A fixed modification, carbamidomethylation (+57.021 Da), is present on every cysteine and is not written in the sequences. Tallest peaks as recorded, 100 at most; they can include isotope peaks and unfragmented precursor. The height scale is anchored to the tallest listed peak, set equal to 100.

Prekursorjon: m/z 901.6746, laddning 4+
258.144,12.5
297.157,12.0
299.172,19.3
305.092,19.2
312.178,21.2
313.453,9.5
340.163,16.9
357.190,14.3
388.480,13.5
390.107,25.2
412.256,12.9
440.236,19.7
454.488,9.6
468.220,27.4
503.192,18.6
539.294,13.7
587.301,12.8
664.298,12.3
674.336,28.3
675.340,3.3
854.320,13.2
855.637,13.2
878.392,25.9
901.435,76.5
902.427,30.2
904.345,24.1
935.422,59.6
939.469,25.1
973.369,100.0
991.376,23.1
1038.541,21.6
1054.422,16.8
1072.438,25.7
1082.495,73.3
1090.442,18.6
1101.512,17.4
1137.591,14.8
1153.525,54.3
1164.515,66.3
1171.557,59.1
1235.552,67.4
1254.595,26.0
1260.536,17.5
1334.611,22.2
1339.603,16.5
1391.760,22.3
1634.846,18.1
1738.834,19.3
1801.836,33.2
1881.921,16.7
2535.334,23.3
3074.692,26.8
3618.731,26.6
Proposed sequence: CDNLSADGASVIGLQMGLPQNQVASQAGM(ox)SFGAHR (0.90)
Modified residues: oxidation on M29
Elemental formula: C148H239N47O52S3
Monoisotopic mass: 3602.6664 Da
Intensity explained: 49%
Bond coverage: 15 of 34
Protein: Calponin (A0A3Q0KL35)
Protein positions: 321-355
Observed mass: 3602.669 Da
Stretches of unproven order: C1-N3, S5-A9, I12-G13, L14-L18, P19-Q22, S25-A27, G28-M29, G32-A33, H34-R35
Fragment ions: 258.144 is internal-ASV | 299.172 is internal-GLQ | 312.178 is y2 | 340.163 is internal-PQN | 390.107 is b3 | 412.256 is internal-IGLQ | 440.236 is y4 | 468.220 is internal-PQNQ | 503.192 is b4 | 587.301 is y5 | 674.336 is y6 | 675.340 is y6+i | 878.392 is y8 | 904.345 is b9 | 973.369 is b10-H2O | 991.376 is b10 | 1072.438 is b11-H2O | 1090.442 is b11 | 1164.515 is y11 | 1171.557 is y12-CH4SO | 1235.552 is y12 | 1260.536 is b13 | 1334.611 is y13 | 1801.836 is y17
Probably co-isolated: CGSCWAFGAVEAMSDR/2 at m/z 902.37, with 305.092 is b3 | 935.422 is y9 | 1082.495 is y10 | 1153.525 is y11 | 1339.603 is y12

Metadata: Sample organism: Schistosoma mansoni. Recorded for this sample: material: esophageal fragment; time: adult, 45 days after mouse infection. Digestion of the proteins employed trypsin.